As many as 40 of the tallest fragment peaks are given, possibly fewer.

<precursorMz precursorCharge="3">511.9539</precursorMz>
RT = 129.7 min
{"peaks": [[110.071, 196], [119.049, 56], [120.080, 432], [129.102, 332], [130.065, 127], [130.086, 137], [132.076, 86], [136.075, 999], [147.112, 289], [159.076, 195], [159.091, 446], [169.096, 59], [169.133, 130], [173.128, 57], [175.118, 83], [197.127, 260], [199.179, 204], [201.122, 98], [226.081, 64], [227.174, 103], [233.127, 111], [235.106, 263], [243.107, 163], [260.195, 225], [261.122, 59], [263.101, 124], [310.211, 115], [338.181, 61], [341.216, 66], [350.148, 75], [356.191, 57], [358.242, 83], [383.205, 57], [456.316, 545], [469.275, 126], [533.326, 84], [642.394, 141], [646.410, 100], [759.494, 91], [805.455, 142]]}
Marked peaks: 147.11 y1 +K; 260.20 y2 +I; 456.32 y4 +PV; 642.39 y5 +W; 805.46 y6 +Y; 227.17 b2 +LL; 341.22 b3 +N; 469.28 b4 +Q; 129.10 y1-H2O; 130.09 y1-NH3; 199.18 a2; 169.13 int. PV-CO; 197.13 int. PV; 233.13 int. PY-CO; 243.11 int. NQ; 261.12 int. PY; 310.21 int. PVI; 350.15 int. YW; 356.19 int. LNQ; 383.21 int. WPV; 136.08 immonium Y; 159.09 immonium W
Leading candidate: LLNQPYYWPVIK
Conf.: 0.99
Theoretical neutral mass: 1532.8391 Da; Backbone bonds with an ion: 8 of 11; Protein: Junction plakoglobin a (JUP, A0A671TTF4); Position in protein: 475-486; Precursor neutral mass: 1532.840 Da; Order not fixed by the main ion series: P5-Y6, P9-V10

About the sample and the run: The sample originates from Sparus aurata. Conditions of this sample: material: skin mucus; treatment: hypoxia. Proteolysis: trypsin. Instrument used: Q Exactive.